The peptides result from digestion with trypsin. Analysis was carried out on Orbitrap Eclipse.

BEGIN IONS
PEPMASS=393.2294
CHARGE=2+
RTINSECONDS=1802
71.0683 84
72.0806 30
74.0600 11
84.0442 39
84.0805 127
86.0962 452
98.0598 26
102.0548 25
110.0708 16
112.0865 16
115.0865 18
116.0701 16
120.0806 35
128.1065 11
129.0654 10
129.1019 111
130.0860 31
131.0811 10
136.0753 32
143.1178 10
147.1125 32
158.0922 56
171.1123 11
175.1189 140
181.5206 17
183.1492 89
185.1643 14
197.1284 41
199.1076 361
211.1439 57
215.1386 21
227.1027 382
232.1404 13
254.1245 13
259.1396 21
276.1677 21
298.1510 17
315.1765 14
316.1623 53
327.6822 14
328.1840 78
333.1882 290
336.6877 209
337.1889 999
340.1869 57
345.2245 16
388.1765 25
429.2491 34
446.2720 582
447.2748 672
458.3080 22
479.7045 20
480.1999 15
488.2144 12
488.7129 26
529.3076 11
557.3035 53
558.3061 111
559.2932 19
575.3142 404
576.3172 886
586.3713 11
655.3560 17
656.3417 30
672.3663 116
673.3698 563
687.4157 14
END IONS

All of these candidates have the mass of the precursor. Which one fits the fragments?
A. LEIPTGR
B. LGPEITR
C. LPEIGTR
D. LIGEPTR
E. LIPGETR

C fits best.

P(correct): 0.99
Explained peaks:
- y1, 175.1189
- y2, 276.1677
- y3, 333.1882
- y4, 446.2720
- y5, 575.3142
- y6, 672.3663
- y6 2+, 336.6877
- b2, 211.1439
- b3, 340.1869
- y1-NH3, 158.0922
- y2-NH3, 259.1396
- y3-H2O, 315.1765
- y3-NH3, 316.1623
- y4-NH3, 429.2491
- y5-H2O, 557.3035
- y6-H2O 2+, 327.6822
- a2, 183.1492
- imm. T, 74.0600
- imm. E-H2O, 84.0442
- imm. L/I, 86.0962
- imm. E, 102.0548
- imm. R-NH3, 112.0865